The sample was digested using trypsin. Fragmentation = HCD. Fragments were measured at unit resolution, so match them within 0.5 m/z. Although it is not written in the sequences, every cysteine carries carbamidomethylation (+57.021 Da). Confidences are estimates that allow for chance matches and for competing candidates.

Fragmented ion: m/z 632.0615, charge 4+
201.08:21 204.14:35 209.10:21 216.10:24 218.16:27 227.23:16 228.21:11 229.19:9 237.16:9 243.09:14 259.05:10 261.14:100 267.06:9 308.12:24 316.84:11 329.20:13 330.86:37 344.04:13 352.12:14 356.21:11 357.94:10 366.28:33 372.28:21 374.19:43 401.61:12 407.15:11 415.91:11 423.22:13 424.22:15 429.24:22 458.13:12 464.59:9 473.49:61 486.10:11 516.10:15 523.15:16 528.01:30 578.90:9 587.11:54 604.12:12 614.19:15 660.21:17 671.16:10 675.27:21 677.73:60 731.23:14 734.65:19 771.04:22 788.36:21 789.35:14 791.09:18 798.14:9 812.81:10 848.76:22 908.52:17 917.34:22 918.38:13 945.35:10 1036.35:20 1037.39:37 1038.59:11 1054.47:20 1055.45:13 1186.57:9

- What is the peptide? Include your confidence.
  - TNAHVHAVDINPAMHEIAQEEAK (0.99)

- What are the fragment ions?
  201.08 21 y2-NH3
204.14 35 none
209.10 21 none
216.10 24 b2
218.16 27 y2
227.23 16 none
228.21 11 none
229.19 9 none
237.16 9 none
243.09 14 none
259.05 10 a3
261.14 100 none
267.06 9 none
308.12 24 none
316.84 11 none
329.20 13 none
330.86 37 b6²⁺
344.04 13 none
352.12 14 none
356.21 11 none
357.94 10 none
366.28 33 b7²⁺
372.28 21 none
374.19 43 none
401.61 12 none
407.15 11 b4-NH3
415.91 11 b8²⁺
423.22 13 none
424.22 15 b4
429.24 22 none
458.13 12 none
464.59 9 none
473.49 61 b9²⁺
486.10 11 none
516.10 15 none
523.15 16 b5
528.01 30 y9²⁺ or y14³⁺
578.90 9 none
587.11 54 b11²⁺
604.12 12 y5
614.19 15 none
660.21 17 b6
671.16 10 none
675.27 21 y6
677.73 60 y12²⁺
731.23 14 b7
734.65 19 y13²⁺
771.04 22 none
788.36 21 y7
789.35 14 y7+i
791.09 18 y14²⁺
798.14 9 none
812.81 10 none
848.76 22 none
908.52 17 none
917.34 22 y8
918.38 13 y8+i
945.35 10 b9
1036.35 20 none
1037.39 37 none
1038.59 11 none
1054.47 20 y9
1055.45 13 y9+i
1186.57 9 none

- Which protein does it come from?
  Uncharacterized protein YxbB (yxbB, P46326), residues 58 to 80.